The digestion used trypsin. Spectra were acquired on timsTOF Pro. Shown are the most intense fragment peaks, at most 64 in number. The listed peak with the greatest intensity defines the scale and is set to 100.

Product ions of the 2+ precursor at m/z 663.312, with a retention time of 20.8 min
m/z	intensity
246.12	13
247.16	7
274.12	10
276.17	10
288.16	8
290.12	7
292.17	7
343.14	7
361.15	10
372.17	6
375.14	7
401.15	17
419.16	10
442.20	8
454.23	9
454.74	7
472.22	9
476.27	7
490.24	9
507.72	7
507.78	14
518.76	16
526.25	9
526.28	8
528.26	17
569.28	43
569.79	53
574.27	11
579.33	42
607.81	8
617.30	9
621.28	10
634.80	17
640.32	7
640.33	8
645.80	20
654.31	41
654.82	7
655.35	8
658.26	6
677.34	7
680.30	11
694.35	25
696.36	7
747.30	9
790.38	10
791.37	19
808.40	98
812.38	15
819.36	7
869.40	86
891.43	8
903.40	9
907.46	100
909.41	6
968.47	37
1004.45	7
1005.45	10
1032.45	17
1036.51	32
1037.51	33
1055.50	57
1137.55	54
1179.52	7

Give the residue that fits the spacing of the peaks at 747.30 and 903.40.
Delta = 156.10; match: arginine (R) (residue mass 156.10).

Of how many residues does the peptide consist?
11 amino acid residues.

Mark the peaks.
579.33,y4
694.35,y5 +D
808.40,y6 +N
907.46,y7 +V
454.23,y7^2+
1036.51,y8 +E
518.76,y8^2+
1137.55,y9 +T
569.28,y9^2+
634.80,y10^2+ +M
290.12,b3 +GMT
419.16,b4 +E
747.30,b7 +VND
903.40,b8 +R
1032.45,b9 +E
1179.52,b10 +F
276.17,y2-H2O
790.38,y6-H2O
791.37,y6-NH3
401.15,b4-H2O
507.72,b9-H2O^2+
1004.45,a9
654.31,p-H2O^2+
569.79,y9^2+ 13C
1037.51,y8 13C

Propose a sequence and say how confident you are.
GMTEVNDREFK (99%)

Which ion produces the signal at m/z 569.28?
You are looking at y9^2+ at m/z 569.28, which corresponds to the last 9 residues (TEVNDREFK), charge 2+.

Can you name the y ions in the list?
y4, y5, y6, y7, y8, y9 and y10.

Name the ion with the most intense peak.
That's y7 at m/z 907.46, in other words the last 7 residues (VNDREFK), charge 1+.